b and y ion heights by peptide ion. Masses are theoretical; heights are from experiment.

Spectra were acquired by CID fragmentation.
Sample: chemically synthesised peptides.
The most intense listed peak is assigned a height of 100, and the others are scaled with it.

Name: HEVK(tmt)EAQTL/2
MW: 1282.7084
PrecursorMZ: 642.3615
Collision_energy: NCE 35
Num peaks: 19
233.150 1 y(2)
267.109 12 b(2)
361.208 3 y(3)
362.221 4 b(4)++
366.177 4 b(3)
426.742 11 b(5)++
462.261 18 b(6)++
509.311 2 y(7)++
526.290 100 b(7)++
561.288 3 y(5)
573.832 2 y(8)++
576.814 73 b(8)++
723.435 7 b(4)
852.478 7 b(5)
918.546 15 y(6)
923.515 14 b(6)
1017.614 21 y(7)
1051.573 1 b(7)
1146.657 7 y(8)

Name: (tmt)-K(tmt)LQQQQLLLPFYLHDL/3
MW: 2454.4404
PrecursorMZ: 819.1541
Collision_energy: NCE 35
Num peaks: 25
384.188 6 y(3)
414.789 1 b(3)++
478.818 2 b(4)++
497.272 1 y(4)
542.848 4 b(5)++
587.428 1 b(1)
606.877 12 b(6)++
660.335 3 y(5)
663.419 31 b(7)++
700.512 1 b(2)
719.961 60 b(8)++
776.503 100 b(9)++
807.404 1 y(6)
828.571 1 b(3)
898.564 15 b(11)++
904.456 12 y(7)
956.629 1 b(4)
980.095 18 b(12)++
1017.540 3 y(8)
1036.637 20 b(13)++
1084.688 2 b(5)
1130.625 2 y(9)
1243.708 1 y(10)
1438.915 2 b(8)
1551.999 5 b(9)

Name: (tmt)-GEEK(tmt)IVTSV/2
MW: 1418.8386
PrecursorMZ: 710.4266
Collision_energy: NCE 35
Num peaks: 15
287.192 1 b(1)
416.234 7 b(2)
438.292 3 y(6)++
451.771 24 b(4)++
508.313 55 b(5)++
545.277 10 b(3)
557.847 100 b(6)++
608.371 46 b(7)++
651.887 38 b(8)++
875.576 9 y(6)
902.535 2 b(4)
1004.619 7 y(7)
1015.619 4 b(5)
1114.687 4 b(6)
1133.661 1 y(8)

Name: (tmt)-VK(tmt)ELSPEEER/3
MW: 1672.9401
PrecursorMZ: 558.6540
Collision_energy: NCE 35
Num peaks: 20
175.119 10 y(1)
304.162 48 y(2)
329.239 5 b(1)
330.153 2 y(5)++
343.752 3 b(2)++
408.273 36 b(3)++
433.204 11 y(3)
464.815 23 b(4)++
494.733 4 y(8)++
508.331 35 b(5)++
621.379 30 b(7)++
659.299 9 y(5)
673.362 11 y(9)++
686.497 100 b(2)
746.332 8 y(6)
750.422 28 b(9)++
859.416 7 y(7)
928.623 2 b(4)
988.458 2 y(8)
1015.655 4 b(5)

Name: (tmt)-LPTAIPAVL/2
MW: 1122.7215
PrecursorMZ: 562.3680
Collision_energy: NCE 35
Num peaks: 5
231.170 2 y(2)
399.260 72 y(4)
512.344 6 y(5)
725.476 100 b(5)
893.566 11 b(7)

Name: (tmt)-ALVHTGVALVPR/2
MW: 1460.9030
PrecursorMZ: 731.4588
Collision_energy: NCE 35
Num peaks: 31
272.172 17 y(2)
301.207 37 b(1)
356.229 2 y(7)++
371.240 6 y(3)
404.748 6 b(6)++
414.291 62 b(2)
454.282 18 b(7)++
475.283 3 y(9)++
484.324 7 y(4)
489.800 73 b(8)++
513.360 66 b(3)
524.817 1 y(10)++
546.342 36 b(9)++
555.361 14 y(5)
581.359 2 y(11)++
595.877 15 b(10)++
644.403 14 b(11)++
650.419 30 b(4)
654.430 9 y(6)
711.451 49 y(7)
751.466 13 b(5)
808.488 8 b(6)
812.499 57 y(8)
907.556 16 b(7)
949.558 100 y(9)
978.593 15 b(8)
1048.626 47 y(10)
1091.677 14 b(9)
1161.710 29 y(11)
1190.746 25 b(10)
1287.799 6 b(11)

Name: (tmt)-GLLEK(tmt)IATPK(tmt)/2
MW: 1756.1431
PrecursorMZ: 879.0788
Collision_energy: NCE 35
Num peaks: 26
287.192 3 b(1)
376.276 71 y(1)
400.276 7 b(2)
473.328 65 y(2)
500.334 3 b(5)++
513.360 7 b(3)
556.876 7 b(6)++
558.381 14 y(6)++
574.376 13 y(3)
592.394 8 b(7)++
622.903 4 y(7)++
642.402 16 b(4)
642.918 10 b(8)++
645.413 14 y(4)
679.445 8 y(8)++
691.445 5 b(9)++
735.987 6 y(9)++
758.497 100 y(5)
999.660 22 b(5)
1112.744 24 b(6)
1115.755 12 y(6)
1183.781 28 b(7)
1244.798 7 y(7)
1284.829 40 b(8)
1357.882 5 y(8)
1381.882 4 b(9)

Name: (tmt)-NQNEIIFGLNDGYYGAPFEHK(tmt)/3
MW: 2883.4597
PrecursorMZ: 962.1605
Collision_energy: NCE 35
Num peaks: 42
344.213 2 b(1)
376.276 33 y(1)
395.226 3 y(4)++
443.753 27 y(5)++
472.272 3 b(2)
479.271 3 y(6)++
507.782 9 y(7)++
513.335 22 y(2)
586.315 6 b(3)
589.314 14 y(8)++
642.377 11 y(3)
670.845 4 y(9)++
699.356 44 y(10)++
715.357 15 b(4)
756.870 17 y(11)++
789.446 11 y(4)
813.891 3 y(12)++
828.441 48 b(5)
870.433 9 y(13)++
886.498 100 y(5)
898.944 7 y(14)++
941.525 66 b(6)
972.478 5 y(15)++
1014.557 45 y(7)
1029.020 3 y(16)++
1088.594 34 b(7)
1145.615 16 b(8)
1177.620 28 y(8)
1207.105 1 y(19)++
1255.103 6 b(20)++
1258.699 27 b(9)
1340.684 3 y(9)
1372.742 6 b(10)
1397.705 6 y(10)
1487.769 23 b(11)
1512.732 5 y(11)
1544.791 6 b(12)
1626.775 2 y(12)
1707.854 5 b(13)
1870.917 7 b(14)
1927.939 3 b(15)
1998.976 7 b(16)

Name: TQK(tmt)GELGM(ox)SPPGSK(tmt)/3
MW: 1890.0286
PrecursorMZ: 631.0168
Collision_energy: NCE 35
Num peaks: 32
230.114 4 b(2)
309.195 15 y(4)++
357.721 100 y(5)++
376.276 9 y(1)
387.221 2 b(5)++
401.237 13 y(6)++
443.763 4 b(6)++
463.308 13 y(2)
472.274 3 b(7)++
474.755 4 y(7)++
503.265 5 y(8)++
520.329 16 y(3)
545.792 12 b(8)++
559.807 12 y(9)++
587.371 14 b(3)
589.308 21 b(9)++
617.382 53 y(4)
637.834 3 b(10)++
644.393 2 b(4)
652.840 1 y(11)++
686.361 2 b(11)++
714.435 79 y(5)
758.387 6 b(13)++
773.435 11 b(5)
801.467 24 y(6)
831.468 7 y(12)++
886.520 14 b(6)
943.541 8 b(7)
948.502 3 y(7)
1005.524 4 y(8)
1090.576 8 b(8)
1177.608 28 b(9)

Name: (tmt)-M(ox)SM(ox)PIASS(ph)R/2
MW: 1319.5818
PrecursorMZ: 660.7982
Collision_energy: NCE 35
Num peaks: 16
307.139 3 y(5)++
342.117 11 y(2)
377.206 30 b(1)
429.149 15 y(3)
464.238 15 b(2)
472.699 6 y(8)++
500.186 50 y(4)
611.273 19 b(3)
708.326 4 b(4)
710.323 100 y(6)
821.410 67 b(5)
857.359 8 y(7)
892.447 49 b(6)
944.391 15 y(8)
979.479 10 b(7)
1146.477 5 b(8)

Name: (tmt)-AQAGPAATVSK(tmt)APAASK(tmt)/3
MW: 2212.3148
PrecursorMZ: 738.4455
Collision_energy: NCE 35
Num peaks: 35
301.207 9 b(1)
376.276 13 y(1)
429.266 9 b(2)
463.308 9 y(2)
500.303 11 b(3)
534.345 8 y(3)
557.324 10 b(4)
565.869 9 y(7)++
605.382 6 y(4)
609.385 24 y(8)++
654.377 1 b(5)
658.919 10 y(9)++
702.435 100 y(5)
709.443 8 y(10)++
720.932 59 b(11)++
725.414 9 b(6)
756.451 59 b(12)++
773.472 21 y(6)
780.480 3 y(12)++
796.451 6 b(7)
804.977 3 b(13)++
829.006 17 y(13)++
840.496 12 b(14)++
857.517 24 y(14)++
876.014 9 b(15)++
893.035 17 y(15)++
897.499 6 b(8)
919.530 12 b(16)++
957.065 10 y(16)++
996.568 11 b(9)
1083.600 5 b(10)
1130.730 3 y(7)
1217.762 5 y(8)
1316.830 2 y(9)
1417.878 1 y(10)

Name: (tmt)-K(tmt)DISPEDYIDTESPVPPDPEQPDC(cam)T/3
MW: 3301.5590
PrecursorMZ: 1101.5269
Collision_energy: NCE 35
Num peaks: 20
492.176 3 y(4)
622.350 1 b(7)++
703.882 1 b(8)++
760.424 2 b(9)++
817.938 3 b(10)++
846.330 8 y(7)
868.461 1 b(11)++
932.983 10 b(12)++
976.499 13 b(13)++
1025.025 2 b(14)++
1058.410 2 y(9)
1074.559 100 b(15)++
1123.086 1 b(16)++
1155.462 92 y(10)
1229.125 22 b(18)++
1243.693 2 b(7)
1342.173 4 b(20)++
1351.583 3 y(12)
1406.757 16 b(8)
1438.615 3 y(13)

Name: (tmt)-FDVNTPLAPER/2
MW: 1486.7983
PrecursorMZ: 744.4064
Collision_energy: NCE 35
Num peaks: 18
341.698 4 y(6)++
377.239 13 b(1)
401.214 14 y(3)
472.251 7 y(4)
492.266 100 b(2)
585.336 1 y(5)
591.334 16 b(3)
682.388 37 y(6)
705.377 21 b(4)
783.436 11 y(7)
806.425 32 b(5)
897.479 24 y(8)
903.477 1 b(6)
996.547 90 y(9)
1016.561 22 b(7)
1087.599 51 b(8)
1111.574 27 y(10)
1313.694 21 b(10)